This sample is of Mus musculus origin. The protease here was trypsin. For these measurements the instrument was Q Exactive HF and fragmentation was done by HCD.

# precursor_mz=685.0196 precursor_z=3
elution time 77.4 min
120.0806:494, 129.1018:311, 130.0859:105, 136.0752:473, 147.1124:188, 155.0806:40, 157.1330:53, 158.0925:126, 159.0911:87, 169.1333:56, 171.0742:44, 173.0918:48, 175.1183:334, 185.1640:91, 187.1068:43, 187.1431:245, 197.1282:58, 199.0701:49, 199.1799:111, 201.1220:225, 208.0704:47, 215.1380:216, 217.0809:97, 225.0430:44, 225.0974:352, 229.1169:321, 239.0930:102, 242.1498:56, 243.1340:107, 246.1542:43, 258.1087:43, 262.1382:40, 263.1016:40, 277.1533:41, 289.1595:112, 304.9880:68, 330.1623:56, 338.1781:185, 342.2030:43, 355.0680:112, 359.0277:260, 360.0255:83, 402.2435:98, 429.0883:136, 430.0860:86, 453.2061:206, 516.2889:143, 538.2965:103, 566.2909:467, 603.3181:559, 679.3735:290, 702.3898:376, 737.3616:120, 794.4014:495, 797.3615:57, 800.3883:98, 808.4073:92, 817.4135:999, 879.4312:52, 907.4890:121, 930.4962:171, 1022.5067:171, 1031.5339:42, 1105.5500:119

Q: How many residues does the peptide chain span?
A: 18 residues long.

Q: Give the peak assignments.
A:
| m/z | ion |
|---|---|
| 175.1183 | y1 +R |
| 289.1595 | y2 +N |
| 402.2435 | y3 +L |
| 516.2889 | y4 +N |
| 603.3181 | y5 +S |
| 702.3898 | y6 +V |
| 817.4135 | y7 +D |
| 930.4962 | y8 +I |
| 1031.5339 | y9 +T |
| 225.0974 | b2 +SH |
| 338.1781 | b3 +I |
| 453.2061 | b4 +D |
| 566.2909 | b5 +L |
| 679.3735 | b6 +I |
| 794.4014 | b7 +D |
| 907.4890 | b8 +L |
| 1022.5067 | b9 +D |
| 158.0925 | y1-NH3 |
| 800.3883 | y7-NH3 |
| 1105.5500 | b10-H2O |
| 538.2965 | a5 |
| 187.1068 | VS internal |
| 187.1431 | TI-CO internal |
| 197.1282 | TI-H2O internal |
| 199.0701 | DT-H2O internal |
| 201.1220 | ID-CO internal |
| 215.1380 | TI internal |
| 217.0809 | DT internal |
| 229.1169 | ID internal |
| 330.1623 | LDT internal |
| 342.2030 | IDL internal |

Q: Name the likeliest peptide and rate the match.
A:
#1 SHIDLIDLDTIDVSNLNR - high

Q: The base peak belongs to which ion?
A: m/z 817.4135 is assigned as y7, that is, the last 7 residues (DVSNLNR), charge 1+.

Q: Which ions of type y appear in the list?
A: y1, y2, y3, y4, y5, y6, y7, y8 and y9.